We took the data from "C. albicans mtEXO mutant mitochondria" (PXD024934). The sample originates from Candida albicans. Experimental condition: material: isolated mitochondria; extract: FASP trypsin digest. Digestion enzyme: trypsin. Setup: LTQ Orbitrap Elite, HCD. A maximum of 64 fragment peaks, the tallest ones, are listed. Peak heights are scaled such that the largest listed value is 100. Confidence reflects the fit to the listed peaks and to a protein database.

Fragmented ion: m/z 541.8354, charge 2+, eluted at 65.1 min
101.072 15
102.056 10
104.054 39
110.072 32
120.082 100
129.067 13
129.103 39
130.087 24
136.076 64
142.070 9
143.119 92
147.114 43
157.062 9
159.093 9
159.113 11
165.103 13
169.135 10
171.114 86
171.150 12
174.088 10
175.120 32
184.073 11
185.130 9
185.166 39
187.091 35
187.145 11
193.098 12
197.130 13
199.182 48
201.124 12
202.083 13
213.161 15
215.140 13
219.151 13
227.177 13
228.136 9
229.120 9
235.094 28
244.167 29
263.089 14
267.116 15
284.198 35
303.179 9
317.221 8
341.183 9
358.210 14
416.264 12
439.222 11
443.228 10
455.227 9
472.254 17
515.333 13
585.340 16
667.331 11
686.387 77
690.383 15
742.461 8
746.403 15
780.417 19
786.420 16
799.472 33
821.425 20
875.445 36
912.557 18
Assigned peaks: y1 147.114, y2 244.167, y3 358.210, y4 472.254, y5 585.340, y6 686.387, y7 799.472, y8 912.557, b2 171.114, b3 284.198, y1-H2O 129.103, y1-NH3 130.087, y3-NH3 341.183, y4-NH3 455.227, a2 143.119, internal-TLNN 443.228
Peptide: AVLITLNNPK
Match probability: 99%
Precursor error: +6.2 ppm | Share of listed intensity explained: 38% | Cleavages seen: 8 of 9 | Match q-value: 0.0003 | Protein's organism: Candida albicans | Neutral mass: 1081.656 Da